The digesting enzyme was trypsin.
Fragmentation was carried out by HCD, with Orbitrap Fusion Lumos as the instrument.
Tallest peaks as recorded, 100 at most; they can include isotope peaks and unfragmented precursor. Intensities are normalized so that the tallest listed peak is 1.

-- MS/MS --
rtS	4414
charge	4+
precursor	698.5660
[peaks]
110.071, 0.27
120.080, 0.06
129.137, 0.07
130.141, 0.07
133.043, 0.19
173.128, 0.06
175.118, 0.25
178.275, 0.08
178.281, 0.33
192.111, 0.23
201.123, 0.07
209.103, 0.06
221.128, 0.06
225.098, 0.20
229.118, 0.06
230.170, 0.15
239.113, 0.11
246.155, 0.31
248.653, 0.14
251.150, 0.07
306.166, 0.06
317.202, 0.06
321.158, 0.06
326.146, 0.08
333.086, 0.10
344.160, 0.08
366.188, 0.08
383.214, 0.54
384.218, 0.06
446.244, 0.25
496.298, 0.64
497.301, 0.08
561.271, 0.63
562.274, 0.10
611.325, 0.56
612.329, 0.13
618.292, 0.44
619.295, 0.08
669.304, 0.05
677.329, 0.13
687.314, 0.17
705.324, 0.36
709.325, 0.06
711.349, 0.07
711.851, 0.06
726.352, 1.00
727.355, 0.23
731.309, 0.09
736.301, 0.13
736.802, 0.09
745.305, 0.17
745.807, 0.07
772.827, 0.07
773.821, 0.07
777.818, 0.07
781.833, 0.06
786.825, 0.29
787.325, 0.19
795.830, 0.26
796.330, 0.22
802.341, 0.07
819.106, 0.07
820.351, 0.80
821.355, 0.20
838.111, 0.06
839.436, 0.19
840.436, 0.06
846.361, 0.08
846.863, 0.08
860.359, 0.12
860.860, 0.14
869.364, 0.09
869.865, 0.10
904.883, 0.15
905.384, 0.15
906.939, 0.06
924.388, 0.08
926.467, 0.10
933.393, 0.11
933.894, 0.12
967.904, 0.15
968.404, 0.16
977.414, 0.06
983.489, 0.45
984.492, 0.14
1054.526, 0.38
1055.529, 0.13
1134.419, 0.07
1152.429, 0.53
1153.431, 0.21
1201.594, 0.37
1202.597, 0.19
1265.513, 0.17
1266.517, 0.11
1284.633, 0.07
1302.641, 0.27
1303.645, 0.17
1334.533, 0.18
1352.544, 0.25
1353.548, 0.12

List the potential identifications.
(tmt)-SEDGSDC(cam)GDLSHTFAGSLDDLHAR
Confidence: 0.99

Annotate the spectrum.
Imm-H 110.071
Imm-F 120.080
tag reporter 129.137
tag reporter 130.141
Imm-C(cam) 133.043
int LS-CO 173.128
y1+ 175.118
y3++ 192.111
int LS 201.123
int HA 209.103
int SH 225.098
int DL 229.118
cleaved tag 230.170
int HT 239.113
y2+ 246.155
y4++ 248.653
int LH 251.150
y5++ 306.166
b1+ 317.202
int SHT 326.146
int DC(cam)G 333.086
y3-NH3+ 366.188
y3+ 383.214
y3+ 13C 384.218
b2+ 446.244
y4+ 496.298
y4+ 13C 497.301
b3+ 561.271
b3+ 13C 562.274
y5+ 611.325
y5+ 13C 612.329
b4+ 618.292
b4+ 13C 619.295
a5+ 677.329
b5-H2O+ 687.314
b5+ 705.324
y6-NH3+ 709.325
y13-H2O++ 711.349
y13-H2O++ 13C 711.851
y6+ 726.352
y6+ 13C 727.355
b12-H2O++ 736.301
b12-H2O++ 13C 736.802
b12++ 745.305
b12++ 13C 745.807
b13-H2O++ 786.825
b13-H2O++ 13C 787.325
b13++ 795.830
b13++ 13C 796.330
b6-H2O+ 802.341
b6+ 820.351
b6+ 13C 821.355
y7+ 839.436
y7+ 13C 840.436
b14-H2O++ 860.359
b14-H2O++ 13C 860.860
b14++ 869.364
b14++ 13C 869.865
b15++ 904.883
b15++ 13C 905.384
b16-H2O++ 924.388
y8+ 926.467
b16++ 933.393
b16++ 13C 933.894
b17-H2O++ 967.904
b17-H2O++ 13C 968.404
y9+ 983.489
y9+ 13C 984.492
y10+ 1054.526
y10+ 13C 1055.529
b9-H2O+ 1134.419
b9+ 1152.429
b9+ 13C 1153.431
y11+ 1201.594
y11+ 13C 1202.597
b10+ 1265.513
b10+ 13C 1266.517
y12-H2O+ 1284.633
y12+ 1302.641
y12+ 13C 1303.645
b11-H2O+ 1334.533
b11+ 1352.544
b11+ 13C 1353.548

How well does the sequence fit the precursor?
Theory gives m/z 698.5661; the error is then -0.2 ppm.

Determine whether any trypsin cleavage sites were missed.
No missed cleavages.

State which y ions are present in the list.
y1, y2, y3, y4, y5, y6, y7, y8, y9, y10, y11 and y12.

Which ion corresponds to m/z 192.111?
The peak at m/z 192.111 comes from y3++, that is, the last 3 residues (HAR), charge 2+.